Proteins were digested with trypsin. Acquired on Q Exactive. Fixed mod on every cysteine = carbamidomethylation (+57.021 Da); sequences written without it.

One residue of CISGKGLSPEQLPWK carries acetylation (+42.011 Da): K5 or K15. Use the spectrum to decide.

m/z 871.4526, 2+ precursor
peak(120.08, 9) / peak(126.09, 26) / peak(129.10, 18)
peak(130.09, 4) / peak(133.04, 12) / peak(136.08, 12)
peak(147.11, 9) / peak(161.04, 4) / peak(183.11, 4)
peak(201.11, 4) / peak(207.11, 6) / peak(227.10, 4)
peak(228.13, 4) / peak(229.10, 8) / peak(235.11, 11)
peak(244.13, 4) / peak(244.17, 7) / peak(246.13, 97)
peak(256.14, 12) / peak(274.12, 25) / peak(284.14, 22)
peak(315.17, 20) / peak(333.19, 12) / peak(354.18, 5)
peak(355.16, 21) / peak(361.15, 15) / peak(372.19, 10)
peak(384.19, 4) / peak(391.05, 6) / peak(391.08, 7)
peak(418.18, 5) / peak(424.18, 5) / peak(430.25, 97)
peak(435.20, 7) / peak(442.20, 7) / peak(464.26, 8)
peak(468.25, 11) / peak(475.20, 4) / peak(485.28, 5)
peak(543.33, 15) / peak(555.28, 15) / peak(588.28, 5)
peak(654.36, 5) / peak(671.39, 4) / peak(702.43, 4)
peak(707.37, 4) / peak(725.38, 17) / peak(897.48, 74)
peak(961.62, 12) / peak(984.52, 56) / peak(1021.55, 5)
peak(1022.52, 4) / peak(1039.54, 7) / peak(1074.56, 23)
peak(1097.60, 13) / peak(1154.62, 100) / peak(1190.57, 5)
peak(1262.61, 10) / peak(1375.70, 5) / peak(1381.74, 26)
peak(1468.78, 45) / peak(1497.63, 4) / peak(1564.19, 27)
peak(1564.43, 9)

The site of modification is K5; the peptide is CISGK[+42.0106]GLSPEQLPWK. Placement on K5 fits y3 at 430.25, y7 at 897.48 and y10 at 1154.62; placement on K15 does not.

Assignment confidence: 90%
Peaks accounted for: 126.09 = immonium K(ac)-NH3, 129.10 = y1-H2O, 130.09 = y1-NH3, 133.04 = a1, 147.11 = y1, 227.10 = internal PE, 228.13 = internal GK[+42.0106], 246.13 = a2, 256.14 = internal PW-CO, 274.12 = b2, 284.14 = internal PW, 315.17 = internal SGK[+42.0106], 333.19 = y2, 355.16 = internal PEQ, 361.15 = b3, 372.19 = internal SGK[+42.0106]G, 418.18 = b4, 430.25 = y3, 442.20 = internal SPEQ, 468.25 = internal PEQL, 543.33 = y4, 588.28 = b5, 654.36 = y5-NH3, 671.39 = y5, 897.48 = y7, 984.52 = y8, 1097.60 = y9, 1154.62 = y10, 1381.74 = y12, 1468.78 = y13